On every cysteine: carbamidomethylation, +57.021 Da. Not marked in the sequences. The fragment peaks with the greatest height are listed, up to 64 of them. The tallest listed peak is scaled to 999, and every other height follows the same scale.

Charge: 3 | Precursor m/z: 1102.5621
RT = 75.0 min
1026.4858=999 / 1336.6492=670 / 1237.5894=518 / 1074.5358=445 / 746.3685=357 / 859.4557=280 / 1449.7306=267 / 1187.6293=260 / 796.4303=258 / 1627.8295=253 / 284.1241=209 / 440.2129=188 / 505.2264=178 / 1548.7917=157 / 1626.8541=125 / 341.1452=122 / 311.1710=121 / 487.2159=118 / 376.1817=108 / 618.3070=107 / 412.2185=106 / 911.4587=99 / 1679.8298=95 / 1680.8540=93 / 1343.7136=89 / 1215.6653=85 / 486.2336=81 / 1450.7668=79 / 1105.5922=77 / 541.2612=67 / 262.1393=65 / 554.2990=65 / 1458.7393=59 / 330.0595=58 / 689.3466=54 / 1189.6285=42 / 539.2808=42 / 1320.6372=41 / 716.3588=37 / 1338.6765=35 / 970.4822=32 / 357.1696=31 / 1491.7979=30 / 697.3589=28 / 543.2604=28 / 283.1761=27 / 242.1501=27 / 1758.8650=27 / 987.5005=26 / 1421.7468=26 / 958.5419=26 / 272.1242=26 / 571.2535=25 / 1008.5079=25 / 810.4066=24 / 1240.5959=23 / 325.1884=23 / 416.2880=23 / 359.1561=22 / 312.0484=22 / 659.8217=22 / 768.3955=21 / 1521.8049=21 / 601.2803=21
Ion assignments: y2 +DK 262.1393, y3 +N 376.1817, y4 +E 505.2264, y5 +I 618.3070, y6 +A 689.3466, y7 +G 746.3685, y8 +L 859.4557, y9 +Q 987.5005, y10 +S 1074.5358, y11 +I 1187.6293, y13 +GV 1343.7136, y14 +D 1458.7393, y16 +PA 1626.8541, b4 486.2336, b7 +PLN 810.4066, b8 +T 911.4587, b9 +D 1026.4858, b11 +PN 1237.5894, b12 +V 1336.6492, b13 +L 1449.7306, b14 +V 1548.7917, b15 +M 1679.8298, y3-NH3 359.1561, y4-H2O 487.2159, y5-NH3 601.2803, y9-NH3 970.4822, b12-H2O^2+ 659.8217, b13-H2O^2+ 716.3588, b16-H2O 1758.8650, QL internal 242.1501, DGV internal 272.1242, PAD internal 284.1241, PNV internal 311.1710, PLN internal 325.1884, PADG internal 341.1452, PADGV internal 440.2129, PLNTD internal 541.2612
Call: DDVRPLNTDPNVLVMPADGVISQLGAIENDK (more likely than not, 65%) or DDVRPLNTDPNVLVMPADGVISQLGAIEDNK (less likely, 30%)

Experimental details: Phosphopeptide enrichment by HAMMOC; proteomics LC-MS/MS processed with MaxQuant. Digestion protease: trypsin.